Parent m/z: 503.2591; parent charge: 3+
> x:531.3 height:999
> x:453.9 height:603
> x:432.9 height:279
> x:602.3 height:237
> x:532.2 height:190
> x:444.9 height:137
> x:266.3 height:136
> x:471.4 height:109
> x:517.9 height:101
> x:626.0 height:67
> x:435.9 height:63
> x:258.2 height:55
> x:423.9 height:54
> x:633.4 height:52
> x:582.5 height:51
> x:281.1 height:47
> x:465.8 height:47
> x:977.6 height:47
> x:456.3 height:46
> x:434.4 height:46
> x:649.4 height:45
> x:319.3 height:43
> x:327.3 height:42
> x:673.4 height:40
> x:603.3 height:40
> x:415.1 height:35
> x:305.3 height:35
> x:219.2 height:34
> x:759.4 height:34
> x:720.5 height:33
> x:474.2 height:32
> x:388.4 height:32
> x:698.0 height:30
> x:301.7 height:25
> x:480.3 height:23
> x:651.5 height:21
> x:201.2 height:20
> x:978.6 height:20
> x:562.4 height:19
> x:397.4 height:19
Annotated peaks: 319.3 y3 +SGR; 434.4 y4 +D; 531.3 y5 +P; 266.3 y5^2; 602.3 y6 +A; 301.7 y6^2; 517.9 y7^2 +K(itraq8); 582.5 y8^2 +E; 626.0 y9^2 +S; 698.0 y11^2 +GS; 258.2 b3 +(ac)-AGS; 474.2 b5 +SE; 453.9 b6^2 +K(itraq8); 977.6 b7 +A; 327.3 b4-H2O; 456.3 b5-H2O; 444.9 b6-H2O^2; 480.3 b7-H2O^2; 532.2 y5 M+1; 603.3 y6 M+1; 978.6 b7 M+1
Likeliest peptide: (ac)-AGSSEK(itraq8)APDSGR (high, 99%)
Formula: C54[13C]7H102N19[15N]O24; Mass error: -1.7 ppm; Share of listed intensity explained: 74%; Bond coverage: 8 of 11; Measured neutral mass: 1506.755 Da; Order not fixed by the main ion series: G2-S3, S10-R12

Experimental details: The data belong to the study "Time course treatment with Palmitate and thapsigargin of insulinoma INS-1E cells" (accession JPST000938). Organism(s): Rattus rattus. Sample details: material: INS-1E insulinoma cells; strain: INS-1E. The protease used was trypsin. Instrument = LTQ Orbitrap Velos; fragmentation = CID. Fragment masses are of low resolution, good to about 0.5 m/z.